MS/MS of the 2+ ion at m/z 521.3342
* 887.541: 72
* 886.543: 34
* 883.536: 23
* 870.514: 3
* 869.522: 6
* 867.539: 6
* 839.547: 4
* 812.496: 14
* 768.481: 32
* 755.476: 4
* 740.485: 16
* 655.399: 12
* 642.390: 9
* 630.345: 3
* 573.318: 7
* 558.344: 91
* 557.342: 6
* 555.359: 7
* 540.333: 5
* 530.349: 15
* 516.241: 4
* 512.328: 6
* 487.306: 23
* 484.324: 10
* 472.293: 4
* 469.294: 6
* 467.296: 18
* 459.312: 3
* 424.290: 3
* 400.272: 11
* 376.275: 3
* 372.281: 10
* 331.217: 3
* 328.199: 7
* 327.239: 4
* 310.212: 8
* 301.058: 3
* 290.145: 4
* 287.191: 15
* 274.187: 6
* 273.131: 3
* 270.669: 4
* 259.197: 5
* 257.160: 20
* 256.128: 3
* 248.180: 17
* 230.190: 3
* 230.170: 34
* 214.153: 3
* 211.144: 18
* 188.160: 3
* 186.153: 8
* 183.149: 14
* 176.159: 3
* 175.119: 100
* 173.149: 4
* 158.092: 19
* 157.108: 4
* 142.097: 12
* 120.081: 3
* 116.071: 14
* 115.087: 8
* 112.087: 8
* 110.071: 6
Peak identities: {"175.119": "y1 +R", "274.187": "y2 +V", "484.324": "y4 +PI", "555.359": "y5 +A", "642.390": "y6 +S", "755.476": "y7 +L", "287.191": "b1 +(tmt)-G", "400.272": "b2 +L", "487.306": "b3 +S", "558.344": "b4 +A", "655.399": "b5 +P", "768.481": "b6 +I", "157.108": "y1-H2O", "158.092": "y1-NH3", "257.160": "y2-NH3", "467.296": "y4-NH3", "469.294": "b3-H2O", "540.333": "b4-H2O", "259.197": "a1", "372.281": "a2", "459.312": "a3", "530.349": "a4", "740.485": "a6", "512.328": "prec-H2O^2", "183.149": "PI-CO internal", "211.144": "PI internal", "256.128": "SAP internal", "310.212": "PIV internal", "112.087": "R-NH3 immonium", "230.170": "whole tag"}
Best hit: (tmt)-GLSAPIVR
Confidence: firm, 99%
Close rivals: n/a
Mods: a TMT 6/10/11-plex tag on the N-terminus
Calculated mass: 1040.6545 Da
Cleavages seen: 7 of 7
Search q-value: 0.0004
Precursor neutral mass: 1040.654 Da
Order taken from the database: none

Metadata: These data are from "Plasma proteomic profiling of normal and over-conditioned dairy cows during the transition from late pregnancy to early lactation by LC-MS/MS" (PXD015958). Sample: Bos taurus. Sample conditions: strain: Holstein; material: blood plasma. Peptides were generated by digestion with trypsin. Spectrometer: Q Exactive Plus.